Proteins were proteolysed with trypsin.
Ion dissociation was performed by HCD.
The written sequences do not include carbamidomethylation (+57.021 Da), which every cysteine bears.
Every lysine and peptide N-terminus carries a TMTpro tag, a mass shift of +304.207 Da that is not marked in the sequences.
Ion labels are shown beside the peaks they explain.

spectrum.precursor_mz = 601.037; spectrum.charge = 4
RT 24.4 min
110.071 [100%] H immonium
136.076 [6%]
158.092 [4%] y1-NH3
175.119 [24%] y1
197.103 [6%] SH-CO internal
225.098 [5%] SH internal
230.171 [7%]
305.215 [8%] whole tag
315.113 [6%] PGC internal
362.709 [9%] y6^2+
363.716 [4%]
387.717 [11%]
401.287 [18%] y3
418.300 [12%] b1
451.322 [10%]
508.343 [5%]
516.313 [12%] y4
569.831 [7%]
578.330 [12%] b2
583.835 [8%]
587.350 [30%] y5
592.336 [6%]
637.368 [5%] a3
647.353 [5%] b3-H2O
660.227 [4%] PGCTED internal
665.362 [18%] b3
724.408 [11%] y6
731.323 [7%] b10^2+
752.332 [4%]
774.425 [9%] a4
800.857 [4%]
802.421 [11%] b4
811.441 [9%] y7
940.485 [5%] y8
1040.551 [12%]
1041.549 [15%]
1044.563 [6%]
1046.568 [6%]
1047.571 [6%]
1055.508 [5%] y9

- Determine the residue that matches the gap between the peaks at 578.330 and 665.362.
  Measured gap 87.032 versus residue mass 87.032: a match to serine (S).

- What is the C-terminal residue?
  The residue is arginine (R).

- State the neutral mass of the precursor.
  2400.119 Da, i.e. (m/z − 1.00728) × 4.

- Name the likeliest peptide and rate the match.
  LCSHPGCTEDESHADLLR - 0.99

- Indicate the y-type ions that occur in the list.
  y1, y3, y4, y5, y6, y7, y8 and y9.

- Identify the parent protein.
  Ankyrin repeat and SOCS box protein 6 (ASB6, Q9NWX5), residues 307 to 324.

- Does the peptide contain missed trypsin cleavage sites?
  No missed sites.